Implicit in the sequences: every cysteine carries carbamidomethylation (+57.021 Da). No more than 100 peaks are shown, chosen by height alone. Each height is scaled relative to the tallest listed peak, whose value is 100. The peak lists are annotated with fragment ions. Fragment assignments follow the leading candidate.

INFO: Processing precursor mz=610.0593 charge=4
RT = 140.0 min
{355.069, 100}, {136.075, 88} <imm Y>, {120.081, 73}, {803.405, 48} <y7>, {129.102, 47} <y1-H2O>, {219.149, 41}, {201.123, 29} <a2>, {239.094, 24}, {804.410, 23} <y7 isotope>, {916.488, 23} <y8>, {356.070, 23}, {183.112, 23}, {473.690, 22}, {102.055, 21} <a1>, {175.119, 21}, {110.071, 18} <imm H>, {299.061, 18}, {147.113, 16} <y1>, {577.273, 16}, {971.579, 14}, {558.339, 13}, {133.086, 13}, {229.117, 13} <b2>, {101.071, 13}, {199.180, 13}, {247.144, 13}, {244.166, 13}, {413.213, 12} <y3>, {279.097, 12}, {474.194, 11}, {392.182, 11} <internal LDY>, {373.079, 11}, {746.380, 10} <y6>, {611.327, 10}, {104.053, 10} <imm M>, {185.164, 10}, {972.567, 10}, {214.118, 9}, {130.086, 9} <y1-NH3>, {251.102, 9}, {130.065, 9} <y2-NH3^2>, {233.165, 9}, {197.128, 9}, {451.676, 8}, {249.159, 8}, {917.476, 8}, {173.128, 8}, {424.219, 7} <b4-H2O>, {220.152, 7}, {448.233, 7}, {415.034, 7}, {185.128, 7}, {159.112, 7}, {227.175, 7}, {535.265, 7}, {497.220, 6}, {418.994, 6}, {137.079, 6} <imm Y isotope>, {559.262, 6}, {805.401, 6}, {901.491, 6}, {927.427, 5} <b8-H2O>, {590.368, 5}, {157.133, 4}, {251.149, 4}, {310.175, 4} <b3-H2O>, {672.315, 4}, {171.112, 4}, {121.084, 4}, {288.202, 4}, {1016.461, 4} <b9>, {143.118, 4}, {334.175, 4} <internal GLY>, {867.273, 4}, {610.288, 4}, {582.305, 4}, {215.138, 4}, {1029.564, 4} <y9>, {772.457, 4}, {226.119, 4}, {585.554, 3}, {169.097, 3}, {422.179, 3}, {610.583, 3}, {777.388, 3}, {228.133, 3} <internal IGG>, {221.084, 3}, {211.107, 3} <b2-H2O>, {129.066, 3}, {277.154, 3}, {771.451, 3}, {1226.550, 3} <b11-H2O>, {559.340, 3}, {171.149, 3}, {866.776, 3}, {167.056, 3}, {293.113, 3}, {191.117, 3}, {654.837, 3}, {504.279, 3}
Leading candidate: EVVNMKEDALDYLIGGLYHEK isolated at M+1, 90%
PTMs: none
Calculated mass: 2435.2043 Da
Explained intensity: 36%
Bonds covered: 8 of 20
Species: Homo sapiens
Neutral mass: 2436.208 Da (M+1 peak)
Order not shown by the fragments: E1-V2, V3-A9, L10-Y12, G16-Y18, H19-E20

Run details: Derived from Homo sapiens. Sample details: strain: primary erythroid progenitor (CFU-E) cells; material: whole cell lysate; clinical group: healthy donor; treatment: unstimulated, growth factor deprived; method: label-free LC-MS/MS, Q Exactive. Enzyme used for proteolysis: trypsin. Fragmentation by HCD.